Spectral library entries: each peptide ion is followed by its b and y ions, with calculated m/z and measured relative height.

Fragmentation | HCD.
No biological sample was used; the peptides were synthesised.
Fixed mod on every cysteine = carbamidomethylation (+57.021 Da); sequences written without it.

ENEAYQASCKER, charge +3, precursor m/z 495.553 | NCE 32
521.243 ... 100 "y8^2+"
750.356 ... 79 "y6"
556.761 ... 49 "y9^2+"
679.319 ... 42 "y5"
439.711 ... 35 "y7^2+"
375.682 ... 29 "y6^2+"
621.283 ... 22 "y10^2+"
878.415 ... 22 "y7"
340.163 ... 16 "y5^2+"
175.119 ... 14 "y1"
592.287 ... 14 "y4"
244.093 ... 12 "b2"
432.257 ... 10 "y3"
304.162 ... 9 "y2"
678.304 ... 6 "y11^2+"
296.647 ... 5 "y4^2+"
1041.478 ... 5 "y8"
373.135 ... 2 "b3"
1112.515 ... 1 "y9"

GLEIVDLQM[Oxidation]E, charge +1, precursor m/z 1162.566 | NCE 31
300.155 ... 100 "b3"
295.096 ... 99 "y2"
413.239 ... 66 "b4"
423.154 ... 44 "y3"
627.335 ... 38 "b6"
171.113 ... 35 "b2"
512.308 ... 27 "b5"
740.419 ... 20 "b7"
536.238 ... 13 "y4"
651.265 ... 10 "y5"

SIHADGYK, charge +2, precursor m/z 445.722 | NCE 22
345.664 ... 100 "y6^2+"
690.321 ... 43 "y6"
553.262 ... 21 "y5"
201.123 ... 12 "b2"
338.182 ... 12 "b3"
367.198 ... 9 "y3"
147.113 ... 7 "y1"
524.246 ... 7 "b5"
402.206 ... 6 "y7^2+"
744.331 ... 6 "b7"
482.225 ... 4 "y4"
409.219 ... 1 "b4"
581.268 ... 1 "b6"

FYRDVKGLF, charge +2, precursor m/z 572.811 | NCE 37
582.267 ... 100 "b4"
809.430 ... 85 "b6"
866.452 ... 75 "b7"
166.086 ... 63 "y1"
433.730 ... 55 "b7^2+"
681.336 ... 42 "b5"
490.272 ... 22 "b8^2+"
499.277 ... 15 "y8^2+"
279.170 ... 13 "y2"
467.240 ... 13 "b3"
997.547 ... 12 "y8"
311.139 ... 8 "b2"
405.219 ... 7 "b6^2+"
834.483 ... 7 "y7"
464.287 ... 6 "y4"
979.536 ... 6 "b8"
282.181 ... 3 "y5^2+"

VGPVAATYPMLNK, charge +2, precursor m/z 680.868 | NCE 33
602.333 ... 100 "y5"
1008.518 ... 83 "y9"
937.481 ... 60 "y8"
254.150 ... 48 "b3"
866.444 ... 38 "y7"
261.156 ... 27 "y2"
765.396 ... 27 "y6"
602.823 ... 21 "y11^2+"
374.240 ... 19 "y3"
147.113 ... 14 "y1"
1107.587 ... 14 "y10"
353.218 ... 12 "b4"
424.255 ... 12 "b5"
157.097 ... 5 "b2"
495.293 ... 5 "b6"
1261.661 ... 4 "y12"
631.334 ... 3 "y12^2+"
1204.639 ... 3 "y11"
759.404 ... 1 "b8"

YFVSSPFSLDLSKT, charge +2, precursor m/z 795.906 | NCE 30
311.139 ... 100 "b2"
1007.541 ... 38 "y9"
1181.605 ... 35 "y11"
1280.673 ... 23 "y12"
1094.573 ... 15 "y10"
410.207 ... 13 "b3"
563.304 ... 9 "y5"
763.420 ... 8 "y7"
335.193 ... 6 "y3"
448.277 ... 6 "y4"
504.274 ... 6 "y9^2+"
248.160 ... 5 "y2"
497.239 ... 4 "b4"
676.388 ... 4 "y6"
910.488 ... 3 "y8"
547.790 ... 2 "y10^2+"
584.271 ... 2 "b5"
1427.742 ... 2 "y13"

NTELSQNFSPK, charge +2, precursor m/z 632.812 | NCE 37
216.098 ... 100 "b2"
244.166 ... 79 "y2"
807.400 ... 60 "y7"
331.198 ... 56 "y3"
920.484 ... 34 "y8"
592.309 ... 22 "y5"
147.113 ... 21 "y1"
345.140 ... 19 "b3"
1049.526 ... 19 "y9"
478.266 ... 15 "y4"
720.367 ... 13 "y6"
458.225 ... 3 "b4"
1118.511 ... 2 "b10"
1150.574 ... 1 "y10"

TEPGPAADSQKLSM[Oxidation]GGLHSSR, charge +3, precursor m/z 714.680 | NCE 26
956.471 ... 100 "y19^2+"
879.434 ... 25 "y17^2+"
231.098 ... 20 "b2"
907.944 ... 20 "y18^2+"
759.870 ... 10 "y14^2+"
795.389 ... 10 "y15^2+"
702.357 ... 5 "y13^2+"

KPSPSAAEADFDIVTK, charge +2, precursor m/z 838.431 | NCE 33
248.160 ... 100 "y2"
1216.548 ... 97 "b12"
226.155 ... 49 "b2"
347.229 ... 42 "y3"
147.113 ... 38 "y1"
608.778 ... 37 "b12^2+"
1329.632 ... 37 "b13"
954.453 ... 31 "b10"
460.313 ... 27 "y4"
682.341 ... 26 "y13^2+"
1363.674 ... 24 "y13"
1428.701 ... 22 "b14"
313.187 ... 19 "b3"
768.389 ... 17 "b8"
722.408 ... 16 "y6"
1450.706 ... 16 "y14"
1108.552 ... 15 "y10"
908.472 ... 14 "y8"
1037.515 ... 14 "y9"
839.426 ... 13 "b9"
774.383 ... 11 "y15^2+"
1266.621 ... 11 "y12"
568.309 ... 10 "b6"
639.346 ... 10 "b7"
1179.589 ... 10 "y11"
477.730 ... 9 "b10^2+"
837.435 ... 9 "y7"
1101.521 ... 8 "b11"
1547.759 ... 8 "y15"
725.857 ... 6 "y14^2+"
575.340 ... 5 "y5"
497.272 ... 4 "b5"
665.320 ... 4 "b13^2+"
765.378 ... 4 "b15^2+"
384.698 ... 3 "b8^2+"
551.264 ... 3 "b11^2+"

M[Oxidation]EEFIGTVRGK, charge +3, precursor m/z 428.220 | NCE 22
309.190 ... 100 "y6^2+"
503.788 ... 98 "y9^2+"
617.373 ... 82 "y6"
439.266 ... 63 "y8^2+"
568.309 ... 47 "y10^2+"
553.196 ... 44 "b4"
365.732 ... 28 "y7^2+"
277.085 ... 22 "b2"
459.304 ... 21 "y4"
560.352 ... 20 "y5"
406.128 ... 18 "b3"
280.679 ... 15 "y5^2+"
730.457 ... 7 "y7"
360.235 ... 6 "y3"
230.156 ... 5 "y4^2+"
666.280 ... 5 "b5"
723.302 ... 4 "b6"
147.113 ... 3 "y1"

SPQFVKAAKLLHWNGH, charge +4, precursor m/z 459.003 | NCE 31
156.077 ... 100 "y1"
582.658 ... 42 "y15^3+"
513.220 ... 34 "y4"
573.812 ... 33 "y10^2+"
507.621 ... 30 "y13^3+"
550.307 ... 29 "y14^3+"
325.643 ... 23 "y5^2+"
637.859 ... 22 "y11^2+"
650.279 ... 19 "y5"
185.092 ... 16 "b2"
327.141 ... 15 "y3"
538.293 ... 15 "y9^2+"
213.098 ... 14 "y2"
382.877 ... 14 "y10^3+"
502.775 ... 11 "y8^2+"
687.394 ... 11 "y12^2+"
760.928 ... 11 "y13^2+"
425.575 ... 8 "y11^3+"
438.727 ... 8 "y7^2+"
458.598 ... 8 "y12^3+"
460.219 ... 8 "b4"
763.363 ... 8 "y6"
382.185 ... 7 "y6^2+"
559.287 ... 5 "b5"
876.448 ... 5 "y7"
313.151 ... 3 "b3"
440.931 ... 3 "b12^3+"
660.893 ... 3 "b12^2+"
535.821 ... 1 "b10^2+"
559.979 ... 1 "b15^3+"